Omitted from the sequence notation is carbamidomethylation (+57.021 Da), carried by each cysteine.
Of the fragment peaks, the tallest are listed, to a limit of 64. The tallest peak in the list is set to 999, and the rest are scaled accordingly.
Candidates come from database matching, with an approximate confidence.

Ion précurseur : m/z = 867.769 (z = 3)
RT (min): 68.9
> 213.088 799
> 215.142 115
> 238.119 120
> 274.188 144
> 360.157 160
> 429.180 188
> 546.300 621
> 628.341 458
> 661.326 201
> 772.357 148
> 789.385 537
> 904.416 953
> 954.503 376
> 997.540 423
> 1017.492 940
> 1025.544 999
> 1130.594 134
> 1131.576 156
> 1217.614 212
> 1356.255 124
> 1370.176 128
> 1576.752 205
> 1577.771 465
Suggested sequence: TQRLEPGTAAPDFSLLDQDGNTVR
Chance of being right: 0.90
Molecular formula: C110H177N33O40; Calculated monoisotopic mass: 2600.2831 Da; Cleavages seen: 10 of 23; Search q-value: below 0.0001; Measured neutral mass: 2600.285 Da; Residues the ladder does not order: T1-E5, P6-A9, P11-F13, S14-L15, G20-T22, V23-R24
Labelled peaks: 274.188 (y2+), 546.300 (y5+), 661.326 (y6+), 789.385 (y7+), 904.416 (y8+), 1017.492 (y9+), 1217.614 (y11+), 1576.752 (y14+), 628.341 (b5+), 954.503 (b9+), 1025.544 (b10+), 772.357 (y7-NH3+), 213.088 (b2-NH3+), 997.540 (a10+), 360.157 (int. PDF)

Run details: Material from Microbacterium sp. was analysed. Sample details: strain: HG3. The digest was prepared with trypsin. Instrument | Q Exactive HF.